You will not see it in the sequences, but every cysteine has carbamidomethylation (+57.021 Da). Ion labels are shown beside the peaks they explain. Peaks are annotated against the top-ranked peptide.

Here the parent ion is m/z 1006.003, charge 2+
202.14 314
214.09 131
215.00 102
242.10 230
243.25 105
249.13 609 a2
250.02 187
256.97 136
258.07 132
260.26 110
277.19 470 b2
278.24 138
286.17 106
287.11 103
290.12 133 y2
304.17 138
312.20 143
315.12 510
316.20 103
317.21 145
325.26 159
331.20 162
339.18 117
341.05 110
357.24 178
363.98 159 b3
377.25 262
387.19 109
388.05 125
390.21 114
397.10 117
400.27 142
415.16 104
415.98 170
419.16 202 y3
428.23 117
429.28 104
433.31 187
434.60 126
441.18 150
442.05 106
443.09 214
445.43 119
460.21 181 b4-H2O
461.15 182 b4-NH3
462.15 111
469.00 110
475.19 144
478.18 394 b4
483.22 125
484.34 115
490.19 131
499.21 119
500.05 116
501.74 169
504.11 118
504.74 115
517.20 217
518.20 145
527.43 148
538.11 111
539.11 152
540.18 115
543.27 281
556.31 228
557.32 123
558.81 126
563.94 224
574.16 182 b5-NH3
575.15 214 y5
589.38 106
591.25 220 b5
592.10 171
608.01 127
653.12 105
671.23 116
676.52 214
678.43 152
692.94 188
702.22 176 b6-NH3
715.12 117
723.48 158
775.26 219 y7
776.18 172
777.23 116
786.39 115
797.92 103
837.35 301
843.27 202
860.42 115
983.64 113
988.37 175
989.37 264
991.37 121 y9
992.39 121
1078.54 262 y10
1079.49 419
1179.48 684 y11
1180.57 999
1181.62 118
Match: YISNIQITSSESLGVEDR (confidence 0.99)
Mods: none | Monoisotopic mass: 2009.9906 Da | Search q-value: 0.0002 | Protein: Glucose-6-phosphate 1-dehydrogenase (zwf, P54547) | Protein positions: 207-224 | Measured neutral mass: 2009.991 Da

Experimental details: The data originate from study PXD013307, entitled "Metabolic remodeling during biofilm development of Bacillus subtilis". Derived from Bacillus subtilis subsp. subtilis NCIB 3610 = ATCC 6051 = DSM 10. Recorded for this sample: strain: NCIB 3610; material: pellicle biofilm cells; time: 28 h. Digestion of the proteins employed trypsin. For these spectra the fragmentation method was HCD. Expect fragment mass errors of up to 0.5 m/z.